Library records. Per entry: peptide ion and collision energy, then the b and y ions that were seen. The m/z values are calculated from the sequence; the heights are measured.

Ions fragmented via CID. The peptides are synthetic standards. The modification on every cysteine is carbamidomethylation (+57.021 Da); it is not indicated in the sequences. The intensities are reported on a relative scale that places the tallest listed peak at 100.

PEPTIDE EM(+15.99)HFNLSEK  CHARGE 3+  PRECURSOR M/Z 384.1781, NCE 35
147.113	3	y(1)
182.097	2	y(3)^2
238.639	11	y(4)^2
276.155	9	y(2)
277.085	1	b(2)
281.110	1	b(4)^2
295.661	1	y(5)^2
338.131	2	b(5)^2
363.187	100	y(3)
369.195	5	y(6)^2
394.673	1	b(6)^2
414.144	1	b(3)
437.725	2	y(7)^2
438.189	2	b(7)^2
476.271	21	y(4)
502.711	2	b(8)^2
511.242	2	y(8)^2
561.213	1	b(4)
590.314	1	y(5)
675.255	1	b(5)
788.340	1	b(6)
874.442	1	y(7)
875.372	1	b(7)

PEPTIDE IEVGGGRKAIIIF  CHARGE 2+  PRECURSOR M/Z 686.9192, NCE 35
243.134	38	b(2)
279.170	11	y(2)
335.188	1	b(7)^2
342.202	11	b(3)
392.254	2	y(3)
399.224	3	b(4)
399.235	3	b(8)^2
430.789	1	y(7)^2
434.754	3	b(9)^2
456.245	2	b(5)
459.300	1	y(8)^2
487.811	3	y(9)^2
491.296	19	b(10)^2
505.338	1	y(4)
513.267	1	b(6)
516.322	10	y(10)^2
547.838	67	b(11)^2
565.856	93	y(11)^2
576.376	1	y(5)
604.380	100	b(12)^2
630.377	14	y(12)^2
669.368	20	b(7)
704.471	2	y(6)
797.463	8	b(8)
860.572	3	y(7)
868.500	17	b(9)
917.593	2	y(8)
974.615	5	y(9)
981.584	42	b(10)
1031.636	14	y(10)
1094.668	34	b(11)
1130.704	12	y(11)
1207.752	2	b(12)
1259.747	1	y(12)

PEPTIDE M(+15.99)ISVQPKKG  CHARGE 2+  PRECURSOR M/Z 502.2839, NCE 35
204.134	17	y(2)
215.145	1	y(4)^2
261.127	36	b(2)
279.174	1	y(5)^2
328.708	1	y(6)^2
332.229	3	y(3)
348.159	13	b(3)
372.224	10	y(7)^2
428.766	3	y(8)^2
429.282	99	y(4)
447.227	18	b(4)
464.768	24	b(8)^2
557.341	15	y(5)
575.286	30	b(5)
656.409	18	y(6)
672.339	2	b(6)
743.441	100	y(7)
800.433	6	b(7)
856.525	4	y(8)

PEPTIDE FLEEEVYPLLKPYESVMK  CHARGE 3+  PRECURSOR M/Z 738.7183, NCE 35
261.160	6	b(2)
278.153	1	y(2)
297.152	1	y(5)^2
377.222	1	y(3)
390.202	3	b(3)
427.210	1	y(7)^2
464.254	1	y(4)
491.257	2	y(8)^2
519.245	3	b(4)
547.799	1	y(9)^2
593.296	1	y(5)
604.341	2	y(10)^2
648.288	3	b(5)
652.868	11	y(11)^2
681.371	1	b(11)^2
729.898	5	b(12)^2
747.356	1	b(6)
756.360	1	y(6)
783.934	16	y(13)^2
811.429	1	b(13)^2
848.455	19	y(14)^2
853.412	6	y(7)
875.951	1	b(14)^2
910.419	2	b(7)
912.976	31	y(15)^2
919.467	1	b(15)^2
969.001	9	b(16)^2
977.498	100	y(16)^2
981.507	2	y(8)
1007.472	3	b(8)
1034.040	2	y(17)^2
1034.521	5	b(17)^2
1094.591	4	y(9)
1120.556	1	b(9)
1207.676	1	y(10)
1233.640	1	b(10)
1304.728	1	y(11)
1361.735	1	b(11)
1467.792	1	y(12)

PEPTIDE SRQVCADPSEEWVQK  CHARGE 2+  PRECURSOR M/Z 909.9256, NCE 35
275.171	1	y(2)
372.199	1	b(3)
374.240	2	y(3)
409.185	1	b(7)^2
453.222	1	y(7)^2
471.267	1	b(4)
501.227	1	b(9)^2
501.748	1	y(8)^2
559.262	1	y(9)^2
560.319	8	y(4)
565.748	1	b(10)^2
630.270	3	b(11)^2
631.298	2	b(5)
674.796	1	y(11)^2
689.362	3	y(5)
702.335	3	b(6)
723.309	4	b(12)^2
724.330	1	y(12)^2
772.844	4	b(13)^2
788.359	1	y(13)^2
817.362	100	b(7)
818.404	25	y(6)
836.873	4	b(14)^2
866.410	2	y(14)^2
914.415	1	b(8)
1001.447	2	b(9)
1002.489	70	y(8)
1117.516	2	y(9)
1130.490	6	b(10)
1188.553	1	y(10)
1259.532	14	b(11)
1348.584	2	y(11)
1445.611	6	b(12)
1447.652	1	y(12)
1544.680	12	b(13)
1575.711	1	y(13)
1672.738	2	b(14)

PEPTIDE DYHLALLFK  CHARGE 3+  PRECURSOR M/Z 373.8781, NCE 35
147.113	11	y(1)
204.136	23	y(3)^2
260.678	35	y(4)^2
265.124	3	b(4)^2
279.098	5	b(2)
294.181	58	y(2)
296.197	64	y(5)^2
300.642	38	b(5)^2
352.739	8	y(6)^2
357.184	55	b(6)^2
407.265	100	y(3)
413.727	12	b(7)^2
416.156	4	b(3)
421.268	47	y(7)^2
487.261	7	b(8)^2
502.800	18	y(8)^2
520.349	60	y(4)
529.241	5	b(4)
591.386	3	y(5)
600.278	45	b(5)
704.471	1	y(6)
713.362	17	b(6)
826.446	2	b(7)

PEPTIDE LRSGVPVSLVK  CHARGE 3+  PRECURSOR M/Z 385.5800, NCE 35
147.113	1	y(1)
179.116	1	b(3)^2
180.136	1	y(3)^2
207.627	1	b(4)^2
223.652	1	y(4)^2
246.181	1	y(2)
257.161	12	b(5)^2
270.192	1	b(2)
273.186	1	y(5)^2
305.687	9	b(6)^2
321.713	100	y(6)^2
355.221	8	b(7)^2
357.224	1	b(3)
359.265	1	y(3)
371.247	1	y(7)^2
398.737	1	b(8)^2
414.246	2	b(4)
443.274	1	y(9)^2
446.297	6	y(4)
455.279	1	b(9)^2
504.814	1	b(10)^2
513.314	39	b(5)
521.324	1	y(10)^2
545.366	2	y(5)
610.367	1	b(6)
642.419	15	y(6)
709.436	1	b(7)
741.487	1	y(7)
796.468	1	b(8)
798.508	1	y(8)
909.552	1	b(9)